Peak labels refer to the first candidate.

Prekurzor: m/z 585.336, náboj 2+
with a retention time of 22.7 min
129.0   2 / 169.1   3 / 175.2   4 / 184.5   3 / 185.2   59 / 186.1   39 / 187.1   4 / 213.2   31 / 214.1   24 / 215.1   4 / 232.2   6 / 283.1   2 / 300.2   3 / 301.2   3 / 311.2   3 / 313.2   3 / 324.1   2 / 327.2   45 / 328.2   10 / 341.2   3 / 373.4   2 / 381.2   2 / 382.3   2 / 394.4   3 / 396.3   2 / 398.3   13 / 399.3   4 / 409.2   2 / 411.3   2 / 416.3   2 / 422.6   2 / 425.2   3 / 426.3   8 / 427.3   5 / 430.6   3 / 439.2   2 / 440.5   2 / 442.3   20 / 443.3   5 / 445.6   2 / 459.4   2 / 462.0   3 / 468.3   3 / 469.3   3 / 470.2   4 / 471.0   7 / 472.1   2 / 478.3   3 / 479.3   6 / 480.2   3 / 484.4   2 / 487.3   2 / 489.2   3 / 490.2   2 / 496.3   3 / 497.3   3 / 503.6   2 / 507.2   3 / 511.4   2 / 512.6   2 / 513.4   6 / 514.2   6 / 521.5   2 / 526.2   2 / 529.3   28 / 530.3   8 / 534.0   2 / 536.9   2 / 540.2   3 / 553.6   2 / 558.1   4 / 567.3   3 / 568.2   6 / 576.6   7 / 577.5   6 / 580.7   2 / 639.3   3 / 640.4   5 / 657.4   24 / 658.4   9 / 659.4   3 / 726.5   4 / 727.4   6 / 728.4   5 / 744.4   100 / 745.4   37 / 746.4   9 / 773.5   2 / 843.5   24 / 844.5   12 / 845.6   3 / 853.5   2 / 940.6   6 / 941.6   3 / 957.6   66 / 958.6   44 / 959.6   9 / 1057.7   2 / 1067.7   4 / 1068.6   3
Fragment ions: 175.2: y1 | 232.2: y2 | 442.3: y4 | 529.3: y5 | 657.4: y6 | 744.4: y7 | 843.5: y8 | 957.6: y9 | 213.2: b2 | 327.2: b3 | 426.3: b4 | 513.4: b5 | 511.4: y5-H2O | 639.3: y6-H2O | 640.4: y6-NH3 | 726.5: y7-H2O | 727.4: y7-NH3 | 940.6: y9-NH3 | 496.3: b5-NH3 | 185.2: a2 | 398.3: a4 | 443.3: y4 13C | 530.3: y5 13C | 658.4: y6 13C | 745.4: y7 13C | 844.5: y8 13C | 941.6: y9-NH3 13C | 958.6: y9 13C
Proposed sequence: LVNVSQSPIGR (0.99)
Modified residues: none
Bonds covered: 8 of 10
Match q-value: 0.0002
Source protein: UvrABC system protein A (Ccel_3265, B8I0Z8)
Precursor neutral mass: 1168.657 Da
Order not fixed by the main ion series: L1-V2, P8-I9

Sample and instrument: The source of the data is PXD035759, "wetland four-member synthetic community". The sample: organism: Ruminiclostridium cellulolyticum + Desulfovibrio vulgaris + Methanospirillum hungatei + Methanosaeta concilii; strain: H10 + Hildenborough + JF-1 + GP6; material: cells (quad-culture cell pellet); medium: modified VM medium with 10 g/L cellulose. The protein sample was treated with trypsin for digestion. The measurements used LTQ Orbitrap Elite as the mass spectrometer and HCD for fragmentation. Fragment m/z values are accurate only to about 0.5.